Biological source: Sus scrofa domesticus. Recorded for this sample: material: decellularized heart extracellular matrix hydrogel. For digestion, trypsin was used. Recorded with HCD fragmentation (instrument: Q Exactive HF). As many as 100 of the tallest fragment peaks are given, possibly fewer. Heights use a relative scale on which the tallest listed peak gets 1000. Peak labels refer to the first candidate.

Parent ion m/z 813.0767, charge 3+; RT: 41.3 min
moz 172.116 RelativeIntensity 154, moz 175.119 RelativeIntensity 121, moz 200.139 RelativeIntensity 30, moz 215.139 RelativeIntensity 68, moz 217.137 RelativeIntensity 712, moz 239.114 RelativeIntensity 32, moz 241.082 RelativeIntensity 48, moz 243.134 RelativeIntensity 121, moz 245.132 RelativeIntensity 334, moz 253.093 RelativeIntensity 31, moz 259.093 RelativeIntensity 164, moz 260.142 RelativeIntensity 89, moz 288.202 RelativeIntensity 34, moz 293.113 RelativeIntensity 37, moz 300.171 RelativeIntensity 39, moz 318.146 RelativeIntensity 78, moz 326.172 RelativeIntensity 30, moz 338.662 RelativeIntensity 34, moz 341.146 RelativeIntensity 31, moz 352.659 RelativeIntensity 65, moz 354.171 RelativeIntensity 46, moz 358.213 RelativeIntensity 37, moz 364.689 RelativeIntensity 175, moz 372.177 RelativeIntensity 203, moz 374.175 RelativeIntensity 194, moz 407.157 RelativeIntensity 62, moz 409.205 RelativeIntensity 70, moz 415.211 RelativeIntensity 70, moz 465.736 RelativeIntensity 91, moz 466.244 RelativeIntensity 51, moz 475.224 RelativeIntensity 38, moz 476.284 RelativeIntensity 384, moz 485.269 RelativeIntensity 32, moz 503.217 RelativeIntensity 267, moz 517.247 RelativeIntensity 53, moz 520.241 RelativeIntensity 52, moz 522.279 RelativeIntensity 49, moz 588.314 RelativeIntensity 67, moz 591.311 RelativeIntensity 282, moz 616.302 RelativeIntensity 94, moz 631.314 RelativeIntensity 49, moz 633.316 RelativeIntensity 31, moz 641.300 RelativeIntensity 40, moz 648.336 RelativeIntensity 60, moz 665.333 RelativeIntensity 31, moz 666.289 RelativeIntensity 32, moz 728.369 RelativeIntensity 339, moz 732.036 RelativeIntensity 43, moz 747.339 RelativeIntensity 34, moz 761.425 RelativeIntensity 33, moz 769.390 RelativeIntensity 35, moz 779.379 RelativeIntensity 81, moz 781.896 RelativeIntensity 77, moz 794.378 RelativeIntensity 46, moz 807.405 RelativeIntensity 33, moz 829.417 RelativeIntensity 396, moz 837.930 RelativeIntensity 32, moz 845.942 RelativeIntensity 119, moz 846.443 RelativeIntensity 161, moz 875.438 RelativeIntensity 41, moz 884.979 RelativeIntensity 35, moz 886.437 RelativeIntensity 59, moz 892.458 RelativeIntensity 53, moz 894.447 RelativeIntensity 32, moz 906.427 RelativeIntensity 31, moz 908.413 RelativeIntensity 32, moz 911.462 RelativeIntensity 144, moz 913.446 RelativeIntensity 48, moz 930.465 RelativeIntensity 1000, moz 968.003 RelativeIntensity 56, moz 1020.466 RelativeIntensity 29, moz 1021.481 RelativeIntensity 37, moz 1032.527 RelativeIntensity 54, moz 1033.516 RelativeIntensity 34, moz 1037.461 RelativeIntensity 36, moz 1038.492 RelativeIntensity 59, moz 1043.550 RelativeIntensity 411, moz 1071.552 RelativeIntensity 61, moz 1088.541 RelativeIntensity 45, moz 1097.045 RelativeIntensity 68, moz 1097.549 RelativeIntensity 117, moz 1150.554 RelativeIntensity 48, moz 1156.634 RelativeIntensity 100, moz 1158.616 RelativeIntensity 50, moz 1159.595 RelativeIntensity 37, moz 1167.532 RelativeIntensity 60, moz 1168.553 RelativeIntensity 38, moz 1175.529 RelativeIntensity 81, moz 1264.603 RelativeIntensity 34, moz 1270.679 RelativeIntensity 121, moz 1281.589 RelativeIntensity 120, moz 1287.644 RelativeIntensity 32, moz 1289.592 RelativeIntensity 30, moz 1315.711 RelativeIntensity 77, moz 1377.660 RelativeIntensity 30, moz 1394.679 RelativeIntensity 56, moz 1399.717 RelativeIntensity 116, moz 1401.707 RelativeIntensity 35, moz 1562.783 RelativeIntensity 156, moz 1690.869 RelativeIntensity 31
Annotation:
* 175.119 = y1 +R
* 288.202 = y2 +I
* 476.284 = y4 +ST
* 591.311 = y5 +D
* 728.369 = y6 +H
* 364.689 = y6(2+)
* 829.417 = y7 +T
* 415.211 = y7(2+)
* 930.465 = y8 +T
* 465.736 = y8(2+)
* 1043.550 = y9 +I
* 522.279 = y9(2+)
* 1156.634 = y10 +L
* 1270.679 = y11 +N
* 1399.717 = y12 +E
* 1562.783 = y13 +Y
* 781.896 = y13(2+)
* 1690.869 = y14 +K
* 845.942 = y14(2+)
* 911.462 = y15(2+) +M
* 968.003 = y16(2+) +I
* 1032.527 = y17(2+) +E
* 1097.045 = y18(2+) +E
* 769.390 = y19(3+) +L
* 245.132 = b2 +ML
* 374.175 = b3 +E
* 503.217 = b4 +E
* 616.302 = b5 +I
* 747.339 = b6 +M
* 875.438 = b7 +K
* 1038.492 = b8 +Y
* 1281.589 = b10 +EN
* 641.300 = b10(2+)
* 1394.679 = b11 +L
* 913.446 = y8-NH3
* 1088.541 = y18-NH3(2+)
* 1021.481 = b8-NH3
* 217.137 = a2
* 475.224 = a4
* 807.405 = parent-NH3(3+)
* 215.139 = int IT
* 239.114 = int TH
* 241.082 = int EE-H2O
* 243.134 = int LE
* 253.093 = int HD
* 259.093 = int EE
* 260.142 = int MK
* 293.113 = int YE
* 372.177 = int LEE
* 407.157 = int YEN
* 520.241 = int YENL
* 846.443 = y14(2+) 13C
* 1097.549 = y18(2+) 13C
Candidate sequences:
1) MLEEIMKYENLITTHDSTIR - 0.99
Explained intensity: 78% | Bonds covered: 18 of 19 | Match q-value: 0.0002 | Taxon: Sus scrofa | Order not shown by the fragments: S17-T18